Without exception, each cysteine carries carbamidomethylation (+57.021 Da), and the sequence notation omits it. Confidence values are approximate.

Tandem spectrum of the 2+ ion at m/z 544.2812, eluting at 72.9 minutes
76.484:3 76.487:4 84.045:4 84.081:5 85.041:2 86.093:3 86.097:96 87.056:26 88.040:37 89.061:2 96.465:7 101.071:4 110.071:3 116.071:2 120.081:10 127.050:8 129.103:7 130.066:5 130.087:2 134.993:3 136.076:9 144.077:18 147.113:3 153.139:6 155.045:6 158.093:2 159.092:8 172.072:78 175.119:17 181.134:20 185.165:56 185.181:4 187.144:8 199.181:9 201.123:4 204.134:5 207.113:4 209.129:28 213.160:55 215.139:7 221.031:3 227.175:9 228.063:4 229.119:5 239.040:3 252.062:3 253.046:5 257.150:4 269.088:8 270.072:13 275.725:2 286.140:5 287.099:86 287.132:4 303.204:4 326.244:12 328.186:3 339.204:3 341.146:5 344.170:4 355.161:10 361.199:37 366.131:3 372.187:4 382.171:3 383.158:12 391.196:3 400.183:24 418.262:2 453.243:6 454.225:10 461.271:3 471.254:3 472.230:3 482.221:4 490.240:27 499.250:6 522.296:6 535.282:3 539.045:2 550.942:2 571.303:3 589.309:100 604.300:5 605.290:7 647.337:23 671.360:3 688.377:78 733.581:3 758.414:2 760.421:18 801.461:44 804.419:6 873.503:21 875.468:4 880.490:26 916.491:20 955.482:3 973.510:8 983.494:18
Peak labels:
589.31 → y4
86.10 → imm. L/I
287.10 → b3
688.38 → y5
172.07 → b2
801.46 → y6
88.04 → imm. D
361.20 → y2
490.24 → y3
87.06 → a1
400.18 → b4
916.49 → y7
144.08 → a2
175.12 → y1
270.07 → b3-NH3
383.16 → b4-NH3
269.09 → b3-H2O
973.51 → y8
159.09 → imm. W
499.25 → b5
155.05 → b2-NH3
229.12 → int(DL)
286.14 → int(GDL)
201.12 → int(DL-CO)
84.05 → imm. E-H2O
344.17 → y2-NH3
372.19 → a4
482.22 → b5-NH3
571.30 → y4-H2O
382.17 → b4-H2O
328.19 → int(DLV)
472.23 → y3-H2O
471.25 → a5
158.09 → y1-NH3
Best candidate: NGDLVVEWR (99%)
Molecular formula: C48H74N14O15; Monoisotopic mass: 1086.5458 Da; Error: +1.9 ppm; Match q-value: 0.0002; Source protein: Fibronectin type-III domain-containing protein (WBGene00107389, A0A8R1UDF7); Species: Pristionchus pacificus; Precursor neutral mass: 1086.548 Da; Order not fixed by the main ion series: none
Looks chimeric with: LVLLGESAVGK (2+), giving y1 147.11, y2 204.13, b2 213.16, y3 303.20, b3 326.24, y5 461.27, y7 647.34, y8 760.42, y9 873.50

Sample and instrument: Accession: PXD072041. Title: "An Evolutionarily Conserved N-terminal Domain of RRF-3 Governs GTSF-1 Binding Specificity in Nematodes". The study covers Caenorhabditis briggsae and Pristionchus pacificus. The sample: material: whole animals (gravid adults); genotype: wild type; treatment: IgG control (rabbit IgG); time: adult; extract: immunoprecipitation. Digested with trypsin. How were the spectra acquired? On Q Exactive Plus, using HCD.